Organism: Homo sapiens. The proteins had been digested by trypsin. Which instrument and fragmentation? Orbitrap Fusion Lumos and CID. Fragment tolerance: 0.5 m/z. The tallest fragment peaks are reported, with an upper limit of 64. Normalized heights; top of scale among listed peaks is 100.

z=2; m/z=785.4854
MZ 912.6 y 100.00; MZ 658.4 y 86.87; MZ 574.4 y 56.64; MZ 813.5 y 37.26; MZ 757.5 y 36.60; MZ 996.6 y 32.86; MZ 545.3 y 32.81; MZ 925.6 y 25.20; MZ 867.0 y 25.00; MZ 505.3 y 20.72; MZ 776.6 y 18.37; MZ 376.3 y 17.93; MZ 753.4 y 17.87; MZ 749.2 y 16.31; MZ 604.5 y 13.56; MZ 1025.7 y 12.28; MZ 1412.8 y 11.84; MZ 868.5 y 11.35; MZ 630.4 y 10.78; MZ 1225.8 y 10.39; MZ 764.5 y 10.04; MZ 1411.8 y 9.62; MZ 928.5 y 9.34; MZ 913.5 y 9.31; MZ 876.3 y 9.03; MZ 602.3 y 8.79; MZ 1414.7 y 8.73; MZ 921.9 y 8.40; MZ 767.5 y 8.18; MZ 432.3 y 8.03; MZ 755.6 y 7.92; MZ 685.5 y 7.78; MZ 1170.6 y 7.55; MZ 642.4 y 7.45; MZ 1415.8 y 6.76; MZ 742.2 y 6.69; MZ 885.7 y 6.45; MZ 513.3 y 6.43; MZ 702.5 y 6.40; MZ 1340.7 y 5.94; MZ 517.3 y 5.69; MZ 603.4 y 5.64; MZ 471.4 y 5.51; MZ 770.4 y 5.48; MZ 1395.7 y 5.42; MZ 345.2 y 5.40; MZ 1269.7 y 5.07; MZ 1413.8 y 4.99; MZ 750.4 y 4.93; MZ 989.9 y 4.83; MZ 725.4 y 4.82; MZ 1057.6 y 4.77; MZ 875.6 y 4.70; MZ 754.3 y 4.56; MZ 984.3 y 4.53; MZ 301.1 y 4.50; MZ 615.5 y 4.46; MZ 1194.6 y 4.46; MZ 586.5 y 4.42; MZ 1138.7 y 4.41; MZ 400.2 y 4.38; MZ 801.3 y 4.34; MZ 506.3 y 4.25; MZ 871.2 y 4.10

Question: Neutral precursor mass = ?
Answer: 1568.956 Da [(m/z − 1.00728) × 2].

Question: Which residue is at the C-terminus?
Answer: K, that is, lysine.

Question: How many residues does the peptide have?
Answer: Length: 10 residues.

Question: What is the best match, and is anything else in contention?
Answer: (tmt)-DSLLPLQPTK(tmt)
Confidence: almost certain, 99%

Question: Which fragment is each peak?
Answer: 376.3 y1, 574.4 y3, 702.5 y4, 912.6 y6, 1025.7 y7, 513.3 y7++, 1138.7 y8, 1225.8 y9, 345.2 b1, 432.3 b2, 545.3 b3, 658.4 b4, 755.6 b5, 868.5 b6, 996.6 b7, 1194.6 b9, 685.5 y4-NH3, 604.5 y9-H2O++, 517.3 a3, 630.4 a4, 776.6 precursor-H2O++, 913.5 y6 13C